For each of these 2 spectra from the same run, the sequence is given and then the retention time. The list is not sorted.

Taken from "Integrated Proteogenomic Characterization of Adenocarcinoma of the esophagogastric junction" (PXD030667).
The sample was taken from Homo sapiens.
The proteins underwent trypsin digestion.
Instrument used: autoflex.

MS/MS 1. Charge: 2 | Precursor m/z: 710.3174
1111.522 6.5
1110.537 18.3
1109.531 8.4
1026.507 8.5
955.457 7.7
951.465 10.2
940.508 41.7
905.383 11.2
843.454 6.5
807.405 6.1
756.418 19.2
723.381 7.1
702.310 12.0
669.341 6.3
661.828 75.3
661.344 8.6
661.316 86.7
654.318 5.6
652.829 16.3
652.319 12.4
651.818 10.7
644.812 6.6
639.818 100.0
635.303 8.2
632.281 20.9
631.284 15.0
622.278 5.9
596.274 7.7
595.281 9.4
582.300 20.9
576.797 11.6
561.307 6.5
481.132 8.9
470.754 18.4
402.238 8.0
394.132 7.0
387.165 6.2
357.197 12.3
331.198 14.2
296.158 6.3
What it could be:
1. GTPMKPNTQAT(ph)PP (99%)
Labelled peaks:
1111.522 6.5 n/a
1110.537 18.3 n/a
1109.531 8.4 b11-H3PO4
1026.507 8.5 b10
955.457 7.7 b9
951.465 10.2 n/a
940.508 41.7 n/a
905.383 11.2 y8
843.454 6.5 n/a
807.405 6.1 y8-H3PO4
756.418 19.2 n/a
723.381 7.1 n/a
702.310 12.0 n/a
669.341 6.3 n/a
661.828 75.3 n/a
661.344 8.6 p-H3PO4++
661.316 86.7 n/a
654.318 5.6 n/a
652.829 16.3 n/a
652.319 12.4 n/a
651.818 10.7 n/a
644.812 6.6 n/a
639.818 100.0 n/a
635.303 8.2 n/a
632.281 20.9 n/a
631.284 15.0 y11++
622.278 5.9 y11-H2O++
596.274 7.7 n/a
595.281 9.4 b6-NH3
582.300 20.9 y11-H3PO4++
576.797 11.6 n/a
561.307 6.5 n/a
481.132 8.9 n/a
470.754 18.4 n/a
402.238 8.0 n/a
394.132 7.0 y3
387.165 6.2 b4
357.197 12.3 n/a
331.198 14.2 n/a
296.158 6.3 y3-H3PO4
Recorded at 24.3 min

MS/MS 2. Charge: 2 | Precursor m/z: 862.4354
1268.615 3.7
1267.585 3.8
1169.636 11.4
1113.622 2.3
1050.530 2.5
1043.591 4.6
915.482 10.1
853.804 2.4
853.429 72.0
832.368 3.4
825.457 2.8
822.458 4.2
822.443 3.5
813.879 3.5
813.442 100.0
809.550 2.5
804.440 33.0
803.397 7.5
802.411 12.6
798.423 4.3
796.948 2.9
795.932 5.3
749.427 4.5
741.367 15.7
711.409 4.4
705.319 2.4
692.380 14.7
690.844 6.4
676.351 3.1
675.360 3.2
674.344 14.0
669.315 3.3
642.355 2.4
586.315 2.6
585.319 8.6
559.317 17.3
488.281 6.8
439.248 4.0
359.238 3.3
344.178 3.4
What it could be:
1. ELTIGS(ph)KLQDAEIAR (99%)
Labelled peaks:
1268.615 3.7 n/a
1267.585 3.8 y11
1169.636 11.4 y11-H3PO4
1113.622 2.3 n/a
1050.530 2.5 b9
1043.591 4.6 y9
915.482 10.1 y8
853.804 2.4 n/a
853.429 72.0 p-H2O++
832.368 3.4 n/a
825.457 2.8 n/a
822.458 4.2 n/a
822.443 3.5 n/a
813.879 3.5 n/a
813.442 100.0 p-H3PO4++
809.550 2.5 n/a
804.440 33.0 n/a
803.397 7.5 n/a
802.411 12.6 y7
798.423 4.3 n/a
796.948 2.9 n/a
795.932 5.3 n/a
749.427 4.5 n/a
741.367 15.7 y13++
711.409 4.4 b7-H3PO4
705.319 2.4 n/a
692.380 14.7 y13-H3PO4++
690.844 6.4 y12++
676.351 3.1 n/a
675.360 3.2 n/a
674.344 14.0 y6
669.315 3.3 n/a
642.355 2.4 n/a
586.315 2.6 n/a
585.319 8.6 y11-H3PO4++
559.317 17.3 y5
488.281 6.8 y4
439.248 4.0 b4-H2O
359.238 3.3 y3
344.178 3.4 b3
Recorded at 45.6 min